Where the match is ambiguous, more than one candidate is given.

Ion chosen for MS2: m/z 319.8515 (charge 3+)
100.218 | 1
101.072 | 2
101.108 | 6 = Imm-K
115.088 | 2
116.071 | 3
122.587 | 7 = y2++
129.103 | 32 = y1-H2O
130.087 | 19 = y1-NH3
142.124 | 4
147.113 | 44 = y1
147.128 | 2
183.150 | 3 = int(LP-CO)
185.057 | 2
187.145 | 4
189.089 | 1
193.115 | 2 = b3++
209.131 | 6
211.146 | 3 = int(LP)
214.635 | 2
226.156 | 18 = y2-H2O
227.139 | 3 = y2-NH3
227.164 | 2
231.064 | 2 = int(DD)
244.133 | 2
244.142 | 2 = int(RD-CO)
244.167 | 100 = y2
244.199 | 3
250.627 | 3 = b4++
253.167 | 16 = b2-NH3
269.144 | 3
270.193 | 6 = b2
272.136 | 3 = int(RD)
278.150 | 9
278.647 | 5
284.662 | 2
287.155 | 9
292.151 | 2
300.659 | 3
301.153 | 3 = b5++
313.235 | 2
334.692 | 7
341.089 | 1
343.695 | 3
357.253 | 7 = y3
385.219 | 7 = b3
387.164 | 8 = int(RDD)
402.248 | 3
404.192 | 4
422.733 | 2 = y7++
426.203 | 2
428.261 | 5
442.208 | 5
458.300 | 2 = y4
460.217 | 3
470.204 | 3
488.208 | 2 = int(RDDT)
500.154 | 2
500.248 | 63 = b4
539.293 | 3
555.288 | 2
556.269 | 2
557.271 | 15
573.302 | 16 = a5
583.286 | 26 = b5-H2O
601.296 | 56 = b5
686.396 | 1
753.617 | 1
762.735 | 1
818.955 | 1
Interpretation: LRDDTLPK (confidence 0.99)
PTMs: none | Elemental formula: C41H72N12O14 | Precursor mass error: +3.7 ppm | Explained intensity: 77% | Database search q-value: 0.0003 | Protein: Cytochrome b-c1 complex subunit 1, mitochondrial (COR1, P07256) | Protein's organism: Saccharomyces cerevisiae | Observed mass: 956.533 Da | Residues the ladder does not order: none

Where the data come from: The sample under study is from Saccharomyces cerevisiae. Sample conditions: material: mitochondria; genotype: wild type; method: Orbitrap Exploris 480, DDA positive mode. Protease used: trypsin. Fragmentation used: HCD.